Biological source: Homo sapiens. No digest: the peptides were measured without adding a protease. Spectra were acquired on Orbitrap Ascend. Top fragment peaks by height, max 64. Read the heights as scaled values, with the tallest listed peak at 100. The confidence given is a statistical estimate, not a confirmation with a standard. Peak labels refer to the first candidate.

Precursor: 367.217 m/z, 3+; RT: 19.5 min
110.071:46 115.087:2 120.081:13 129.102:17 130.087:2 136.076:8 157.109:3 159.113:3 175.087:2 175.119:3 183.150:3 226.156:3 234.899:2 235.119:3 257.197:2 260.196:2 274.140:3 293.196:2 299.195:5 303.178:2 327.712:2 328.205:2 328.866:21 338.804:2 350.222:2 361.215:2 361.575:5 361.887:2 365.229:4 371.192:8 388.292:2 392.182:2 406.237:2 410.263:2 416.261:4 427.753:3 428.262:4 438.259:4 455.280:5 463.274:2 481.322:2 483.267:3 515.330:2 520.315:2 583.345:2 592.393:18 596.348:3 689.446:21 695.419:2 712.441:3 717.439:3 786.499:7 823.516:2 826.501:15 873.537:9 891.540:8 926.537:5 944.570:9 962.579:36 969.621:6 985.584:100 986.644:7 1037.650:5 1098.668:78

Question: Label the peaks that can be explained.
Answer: 274.140 = y(3) +PSA | 371.192 = y(4) +P | 962.579 = y(9) | 235.119 = b(2) +HP | 365.229 = b(6)^2 | 826.501 = b(7) +P | 944.570 = y(9)-H2O | 583.345 = b(5)-H2O | 361.215 = prec-H2O^3 | 592.393 = PIRPK internal | 689.446 = PIRPKP internal | 110.071 = immonium H

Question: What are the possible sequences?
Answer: HPIRPKPPSA, probability 99%

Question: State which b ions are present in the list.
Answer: b2, b6 and b7.

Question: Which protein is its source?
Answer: Pre-mRNA-processing factor 19 (PRPF19, Q9UMS4), residues 59 to 68.